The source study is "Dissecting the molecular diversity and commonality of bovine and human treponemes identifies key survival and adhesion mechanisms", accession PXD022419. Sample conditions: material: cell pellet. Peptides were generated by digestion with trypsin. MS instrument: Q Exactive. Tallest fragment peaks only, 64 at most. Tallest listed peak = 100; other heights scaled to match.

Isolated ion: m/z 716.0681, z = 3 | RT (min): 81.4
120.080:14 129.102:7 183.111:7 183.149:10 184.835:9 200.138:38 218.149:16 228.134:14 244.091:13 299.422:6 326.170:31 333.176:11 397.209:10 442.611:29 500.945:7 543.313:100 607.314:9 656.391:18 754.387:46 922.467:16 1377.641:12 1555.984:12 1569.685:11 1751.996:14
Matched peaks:
543.313  y5
754.387  b6
200.138  a2
326.170  int. PLD
656.391  y6
922.467  b8
218.149  y2
120.080  immonium F
228.134  b2
244.091  int. DQ
333.176  y3
397.209  int. PLDA
607.314  b5
129.102  y1-H2O
Rank 1: NILEHFPALLDQVLPLDAK - fairly high, 90%
Modified residues: none
Formula: C100H160N24O28
Theoretical neutral mass: 2145.1834 Da
Mass error: -0.4 ppm
Matched intensity: 74%
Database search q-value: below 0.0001
Measured neutral mass: 2145.182 Da